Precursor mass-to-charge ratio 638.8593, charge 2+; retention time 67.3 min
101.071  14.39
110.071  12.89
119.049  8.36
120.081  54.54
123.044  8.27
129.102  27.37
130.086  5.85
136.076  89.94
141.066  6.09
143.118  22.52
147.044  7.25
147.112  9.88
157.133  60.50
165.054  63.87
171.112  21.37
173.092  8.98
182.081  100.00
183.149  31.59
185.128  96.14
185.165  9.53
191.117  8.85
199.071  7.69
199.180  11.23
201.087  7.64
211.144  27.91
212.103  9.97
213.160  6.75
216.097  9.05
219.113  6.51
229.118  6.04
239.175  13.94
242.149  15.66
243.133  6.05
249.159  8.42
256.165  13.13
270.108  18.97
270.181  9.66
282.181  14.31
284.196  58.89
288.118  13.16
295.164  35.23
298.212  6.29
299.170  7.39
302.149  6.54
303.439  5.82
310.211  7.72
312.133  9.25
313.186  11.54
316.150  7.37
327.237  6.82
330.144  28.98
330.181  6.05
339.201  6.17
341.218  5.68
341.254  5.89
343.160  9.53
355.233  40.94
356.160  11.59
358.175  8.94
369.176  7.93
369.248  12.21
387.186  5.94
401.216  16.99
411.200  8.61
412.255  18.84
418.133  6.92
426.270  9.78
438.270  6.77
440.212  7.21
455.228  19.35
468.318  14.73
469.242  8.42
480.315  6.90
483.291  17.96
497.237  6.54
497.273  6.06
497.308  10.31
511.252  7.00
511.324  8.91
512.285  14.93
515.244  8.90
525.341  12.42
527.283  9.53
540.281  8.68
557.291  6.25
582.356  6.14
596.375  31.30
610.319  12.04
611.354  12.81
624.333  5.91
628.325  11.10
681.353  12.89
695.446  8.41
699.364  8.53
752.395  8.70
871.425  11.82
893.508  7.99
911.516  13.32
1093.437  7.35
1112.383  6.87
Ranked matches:
* ALVALGAVDTALY	firm
Molecular formula: C59H97N13O18
Theoretical neutral mass: 1275.7075 Da
Explained intensity: 42%
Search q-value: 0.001
Measured neutral mass: 1275.704 Da
Specificity: one end was not made by the enzyme
Fragment matches: 136.08 = immonium Y, 157.13 = a2, 182.08 = y1, 185.13 = b2, 242.15 = int(ALG), 270.11 = int(DTA-H2O), 284.20 = b3, 288.12 = int(DTA), 295.16 = y2, 313.19 = int(ALGA), 316.15 = int(VDT), 327.24 = a4, 341.22 = int(VALG), 343.16 = int(GAVD), 355.23 = b4, 387.19 = int(AVDT), 468.32 = b5, 525.34 = b6, 596.38 = b7, 681.35 = y6, 695.45 = b8, 893.51 = b10-H2O, 911.52 = b10

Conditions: Peptides were generated by digestion with trypsin. MS instrument: Q Exactive HF-X.